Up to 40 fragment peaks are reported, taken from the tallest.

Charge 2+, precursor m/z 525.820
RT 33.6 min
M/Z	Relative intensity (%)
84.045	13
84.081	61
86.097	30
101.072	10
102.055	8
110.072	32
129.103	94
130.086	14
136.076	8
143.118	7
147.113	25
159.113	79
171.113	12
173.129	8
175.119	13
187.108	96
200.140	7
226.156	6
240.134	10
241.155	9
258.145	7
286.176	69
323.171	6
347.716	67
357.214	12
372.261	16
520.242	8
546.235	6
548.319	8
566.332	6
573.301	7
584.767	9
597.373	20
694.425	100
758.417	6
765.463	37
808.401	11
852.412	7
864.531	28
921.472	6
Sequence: SVVAPPGAPKK
ID confidence: 0.99
Modified residues: none | Chemical formula: C48H83N13O13 | Calculated mass: 1049.6233 Da | Intensity explained: 78% | From protein: Eukaryotic peptide chain release factor GTP-binding subunit ERF3A (GSPT1, P15170) | Position in protein: 62-72 | Species: Homo sapiens | Observed mass: 1049.625 Da | Residues the ladder does not order: S1-V2, P6-A8, P9-K10
Ion assignments: imm K-NH3 84.08 | y1-H2O 129.10 | y1-NH3 130.09 | internal-VA-CO 143.12 | y1 147.11 | a2 159.11 | internal-VA 171.11 | b2 187.11 | internal-PK 226.16 | b3 286.18 | internal-APPG 323.17 | y7++ 347.72 | b4 357.21 | y3 372.26 | internal-PPGAPK 548.32 | y6 597.37 | y7 694.43 | b9-H2O 758.42 | y8 765.46 | y9 864.53

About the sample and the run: The study's record names Homo sapiens and Mus musculus. Protein cleavage by trypsin. Acquired on Q Exactive.